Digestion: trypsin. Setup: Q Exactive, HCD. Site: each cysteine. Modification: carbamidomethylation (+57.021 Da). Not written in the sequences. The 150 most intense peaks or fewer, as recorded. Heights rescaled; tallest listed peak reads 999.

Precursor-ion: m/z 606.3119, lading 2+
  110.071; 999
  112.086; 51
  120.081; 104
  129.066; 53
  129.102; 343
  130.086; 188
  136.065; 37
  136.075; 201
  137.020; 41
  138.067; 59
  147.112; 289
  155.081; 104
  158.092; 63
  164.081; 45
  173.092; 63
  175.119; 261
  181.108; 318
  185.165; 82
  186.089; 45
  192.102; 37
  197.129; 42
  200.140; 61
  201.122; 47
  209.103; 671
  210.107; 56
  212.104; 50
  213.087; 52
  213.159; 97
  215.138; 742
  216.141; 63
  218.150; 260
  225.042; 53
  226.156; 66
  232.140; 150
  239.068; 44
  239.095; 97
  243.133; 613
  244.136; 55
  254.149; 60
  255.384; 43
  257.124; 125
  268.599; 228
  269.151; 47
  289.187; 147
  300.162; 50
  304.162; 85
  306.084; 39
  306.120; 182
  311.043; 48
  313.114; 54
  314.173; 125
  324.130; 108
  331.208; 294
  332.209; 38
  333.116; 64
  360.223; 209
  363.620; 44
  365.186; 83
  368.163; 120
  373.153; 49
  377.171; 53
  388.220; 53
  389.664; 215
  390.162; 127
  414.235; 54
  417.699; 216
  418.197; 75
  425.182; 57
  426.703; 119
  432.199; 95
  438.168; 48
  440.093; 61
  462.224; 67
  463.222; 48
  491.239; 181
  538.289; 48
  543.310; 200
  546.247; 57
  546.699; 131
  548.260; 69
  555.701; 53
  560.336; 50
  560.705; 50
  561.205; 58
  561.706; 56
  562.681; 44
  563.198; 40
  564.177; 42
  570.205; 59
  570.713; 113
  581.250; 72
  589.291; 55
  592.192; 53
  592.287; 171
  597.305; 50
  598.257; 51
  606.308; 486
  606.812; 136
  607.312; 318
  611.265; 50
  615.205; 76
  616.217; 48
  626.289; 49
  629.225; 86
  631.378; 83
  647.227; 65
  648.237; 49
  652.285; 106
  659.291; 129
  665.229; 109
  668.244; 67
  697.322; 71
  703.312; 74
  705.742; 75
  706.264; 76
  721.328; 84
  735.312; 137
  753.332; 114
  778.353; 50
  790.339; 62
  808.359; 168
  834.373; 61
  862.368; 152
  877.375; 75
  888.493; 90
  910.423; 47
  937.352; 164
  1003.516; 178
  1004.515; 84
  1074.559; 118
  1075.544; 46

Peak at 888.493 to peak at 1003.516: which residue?
Delta = 115.023; match: aspartate (D) (residue mass 115.027).

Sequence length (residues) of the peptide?
12 residues in total.

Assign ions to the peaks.
110.07	H immonium
209.10	b(2)
606.31	precursor 2+
129.10	y(1)-H2O
181.11	a(2)
147.11	y(1)
218.15	y(2)
417.70	b(8)-H2O 2+
360.22	y(4)
543.31	y(6)-NH3
130.09	y(1)-NH3
306.12	b(3)-H2O
1003.52	y(10)
289.19	y(3)
735.31	b(7)-H2O
606.81	precursor 2+ isotope
368.16	b(7)-H2O 2+
426.70	b(8) 2+
1074.56	y(11)
753.33	b(7)
324.13	b(3)
652.29	b(6)
888.49	y(9)
1004.52	y(10) isotope
631.38	y(7)
418.20	b(8)-H2O 2+ isotope
581.25	b(5)
462.22	b(9) 2+
200.14	y(2)-H2O
210.11	b(2) isotope
377.17	b(7) 2+
560.34	y(6)
597.31	precursor-H2O 2+
373.15	int. ADW
201.12	y(2)-NH3

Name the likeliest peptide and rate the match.
1. HADWAATVAAAK [99%]